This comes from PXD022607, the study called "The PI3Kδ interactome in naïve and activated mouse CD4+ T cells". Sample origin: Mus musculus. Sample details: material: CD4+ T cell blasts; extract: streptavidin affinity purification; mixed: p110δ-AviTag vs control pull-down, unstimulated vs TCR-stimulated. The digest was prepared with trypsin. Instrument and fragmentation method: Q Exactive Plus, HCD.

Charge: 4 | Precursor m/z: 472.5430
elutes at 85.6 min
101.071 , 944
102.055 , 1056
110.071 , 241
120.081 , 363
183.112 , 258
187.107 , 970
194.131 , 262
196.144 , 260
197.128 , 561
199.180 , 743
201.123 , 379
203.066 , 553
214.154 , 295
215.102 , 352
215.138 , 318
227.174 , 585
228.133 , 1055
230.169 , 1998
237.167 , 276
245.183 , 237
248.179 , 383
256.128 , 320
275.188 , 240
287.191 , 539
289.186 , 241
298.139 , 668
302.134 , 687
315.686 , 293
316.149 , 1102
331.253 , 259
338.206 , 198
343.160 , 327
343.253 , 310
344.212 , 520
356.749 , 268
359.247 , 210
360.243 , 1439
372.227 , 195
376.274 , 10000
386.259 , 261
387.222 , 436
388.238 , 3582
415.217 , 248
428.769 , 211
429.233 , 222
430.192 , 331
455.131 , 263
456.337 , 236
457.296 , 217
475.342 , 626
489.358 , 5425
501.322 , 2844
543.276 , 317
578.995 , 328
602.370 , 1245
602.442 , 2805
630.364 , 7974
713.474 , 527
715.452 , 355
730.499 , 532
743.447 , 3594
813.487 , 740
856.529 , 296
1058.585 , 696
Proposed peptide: [TMT6plex]-GTIEILSDVQLIK[TMT6plex]
Confidence: 99%
PTMs: a TMT 6/10/11-plex tag on the N-terminus and a TMT 6/10/11-plex tag on K13
Elemental formula: C80[13C]8H153N17[15N]2O25
Precursor error: -3.4 ppm
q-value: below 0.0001
Taxon: Mus musculus
Precursor neutral mass: 1886.143 Da
Residues the ladder does not order: S7-D8
Fragment annotation:
mz,ion
376.274,y(1)
489.358,y(2)
245.183,y(2)^2+
602.442,y(3)
730.499,y(4)
287.191,b(1)
388.238,b(2)
501.322,b(3)
630.364,b(4)
743.447,b(5)
856.529,b(6)
1058.585,b(8)
359.247,y(1)-NH3
713.474,y(4)-NH3
360.243,a(2)
602.370,a(4)
715.452,a(5)
183.112,internal LS-H2O
187.107,internal DV-CO
197.128,internal TI-H2O
199.180,internal IL-CO
201.123,internal LS
203.066,internal SD
215.102,internal DV
215.138,internal TI
227.174,internal IL
228.133,internal VQ
298.139,internal LSD-H2O
302.134,internal SDV
316.149,internal LSD
343.160,internal DVQ
415.217,internal LSDV
429.233,internal ILSD
430.192,internal SDVQ
101.071,imm(Q)
102.055,imm(E)
230.169,tag ion